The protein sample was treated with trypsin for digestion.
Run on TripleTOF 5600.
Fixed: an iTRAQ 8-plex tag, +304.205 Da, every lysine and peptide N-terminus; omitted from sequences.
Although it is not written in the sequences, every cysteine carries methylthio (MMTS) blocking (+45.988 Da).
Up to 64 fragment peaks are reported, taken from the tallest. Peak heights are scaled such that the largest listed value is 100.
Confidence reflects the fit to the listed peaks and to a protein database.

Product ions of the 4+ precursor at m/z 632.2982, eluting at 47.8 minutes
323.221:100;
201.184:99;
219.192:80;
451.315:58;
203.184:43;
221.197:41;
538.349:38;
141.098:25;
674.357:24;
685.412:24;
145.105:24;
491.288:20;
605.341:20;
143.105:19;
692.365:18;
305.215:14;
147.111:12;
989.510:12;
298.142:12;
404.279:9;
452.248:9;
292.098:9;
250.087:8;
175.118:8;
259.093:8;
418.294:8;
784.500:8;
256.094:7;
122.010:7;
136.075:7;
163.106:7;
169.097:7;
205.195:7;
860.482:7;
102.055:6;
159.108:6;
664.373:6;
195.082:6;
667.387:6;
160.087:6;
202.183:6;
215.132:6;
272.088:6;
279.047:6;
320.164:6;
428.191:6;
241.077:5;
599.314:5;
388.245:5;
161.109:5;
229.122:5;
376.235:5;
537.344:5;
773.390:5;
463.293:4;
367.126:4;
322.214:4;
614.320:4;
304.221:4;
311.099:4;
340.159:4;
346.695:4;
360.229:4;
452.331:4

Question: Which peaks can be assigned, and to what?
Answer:
m/z 451.315: y1
m/z 538.349: y2
m/z 674.357: b3-H2O
m/z 685.412: y3
m/z 491.288: b1
m/z 605.341: b2
m/z 692.365: b3
m/z 989.510: b6
m/z 784.500: y4
m/z 102.055: immonium E
m/z 664.373: a3
m/z 463.293: a1

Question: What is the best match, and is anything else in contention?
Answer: {"WNSPAEEGSSDCEVFSK": "99%"}

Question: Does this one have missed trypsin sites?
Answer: None.

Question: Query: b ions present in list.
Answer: b1, b2, b3 and b6.